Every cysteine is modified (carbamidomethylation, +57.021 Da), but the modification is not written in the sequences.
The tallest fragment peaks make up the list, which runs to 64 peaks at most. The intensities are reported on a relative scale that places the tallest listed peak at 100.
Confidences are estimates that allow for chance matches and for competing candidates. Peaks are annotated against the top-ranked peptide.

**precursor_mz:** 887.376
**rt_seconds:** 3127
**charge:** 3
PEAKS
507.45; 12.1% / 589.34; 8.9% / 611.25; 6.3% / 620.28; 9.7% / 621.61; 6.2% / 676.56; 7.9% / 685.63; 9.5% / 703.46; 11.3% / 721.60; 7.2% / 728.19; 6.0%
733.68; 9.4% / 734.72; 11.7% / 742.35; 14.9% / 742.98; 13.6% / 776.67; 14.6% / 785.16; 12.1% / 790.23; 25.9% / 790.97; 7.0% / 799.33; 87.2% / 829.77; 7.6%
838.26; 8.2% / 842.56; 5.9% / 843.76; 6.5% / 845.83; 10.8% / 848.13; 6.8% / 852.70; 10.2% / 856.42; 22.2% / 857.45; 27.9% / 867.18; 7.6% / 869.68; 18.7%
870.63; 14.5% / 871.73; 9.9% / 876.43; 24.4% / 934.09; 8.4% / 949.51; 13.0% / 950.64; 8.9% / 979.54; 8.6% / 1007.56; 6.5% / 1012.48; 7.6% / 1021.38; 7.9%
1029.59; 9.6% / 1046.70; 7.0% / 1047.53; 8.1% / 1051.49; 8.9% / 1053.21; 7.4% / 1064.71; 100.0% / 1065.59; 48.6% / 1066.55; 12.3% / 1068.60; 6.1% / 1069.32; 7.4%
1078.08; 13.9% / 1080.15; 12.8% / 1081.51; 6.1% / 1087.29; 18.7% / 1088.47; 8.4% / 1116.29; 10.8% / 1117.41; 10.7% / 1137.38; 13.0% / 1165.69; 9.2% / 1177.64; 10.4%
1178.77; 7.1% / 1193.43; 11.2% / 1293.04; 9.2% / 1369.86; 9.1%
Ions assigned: 507.45 is y4, 676.56 is b12-H2O 2+, 685.63 is b12 2+, 721.60 is y6, 742.35 is b13 2+, 856.42 is b15 2+, 949.51 is y9, 950.64 is y9 iso1, 979.54 is y18 2+ or a9, 1007.56 is b9, 1021.38 is b19 2+, 1046.70 is y10-H2O, 1047.53 is y10-NH3, 1064.71 is y10 or y20 2+, 1068.60 is b20-H2O 2+, 1177.64 is y11, 1178.77 is y11 iso1, 1193.43 is b22 2+
Candidate: SCREGICGSCAMNIN[Deamidated]GGNTLACTR
Est. probability: 0.90
Modified residues: deamidation on N15
Elemental formula: C100H170N36O39S5
Monoisotopic mass: 2659.1029 Da
Protein: Succinate dehydrogenase [ubiquinone] iron-sulfur subunit, mitochondrial (Sdhb, Q9CQA3)
Organism: Mus musculus

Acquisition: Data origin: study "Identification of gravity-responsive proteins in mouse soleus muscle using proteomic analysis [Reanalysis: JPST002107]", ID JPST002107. Material from Mus musculus was analysed. Digest: trypsin. For these measurements the instrument was LTQ Orbitrap Elite. Fragment tolerance: 0.5 m/z.